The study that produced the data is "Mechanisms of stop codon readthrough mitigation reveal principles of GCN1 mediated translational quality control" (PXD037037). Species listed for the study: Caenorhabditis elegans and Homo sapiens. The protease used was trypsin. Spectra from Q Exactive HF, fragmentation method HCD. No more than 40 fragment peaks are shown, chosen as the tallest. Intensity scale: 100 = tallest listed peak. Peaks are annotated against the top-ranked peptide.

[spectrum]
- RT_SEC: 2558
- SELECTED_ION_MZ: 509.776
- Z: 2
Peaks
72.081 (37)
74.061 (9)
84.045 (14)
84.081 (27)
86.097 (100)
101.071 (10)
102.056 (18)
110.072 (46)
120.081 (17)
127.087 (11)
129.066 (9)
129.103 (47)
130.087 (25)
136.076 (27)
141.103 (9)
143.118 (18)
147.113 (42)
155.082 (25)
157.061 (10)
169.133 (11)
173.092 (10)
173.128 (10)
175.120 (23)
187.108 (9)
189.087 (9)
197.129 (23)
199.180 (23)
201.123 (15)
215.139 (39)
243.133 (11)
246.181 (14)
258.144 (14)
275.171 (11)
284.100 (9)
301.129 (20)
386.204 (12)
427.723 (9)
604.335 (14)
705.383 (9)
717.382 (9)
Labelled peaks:
ion	m/z
y1+ +K	147.113
y2+ +Q	275.171
y5+ +SIE	604.335
y6+ +T	705.383
b2+ +EL	243.133
y1-H2O+	129.103
y1-NH3+	130.087
y2-NH3+	258.144
y3-H2O+	386.204
a1+	102.056
a2+	215.139
imm(T)	74.061
imm(E-H2O)	84.045
imm(K-NH3)	84.081
imm(L/I)	86.097
imm(Q)	101.071
Rank 1: ELATSIEQK, probability 99%
Modifications: none
Formula: C43H75N11O17
Theoretical neutral mass: 1017.5342 Da
Explained intensity: 50%
Bonds covered: 5 of 8
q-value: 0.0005
From protein: t-SNARE coiled-coil homology domain-containing protein (syx-18, O76413)
Position in protein: 17-25
Protein's organism: Caenorhabditis elegans
Precursor neutral mass: 1017.537 Da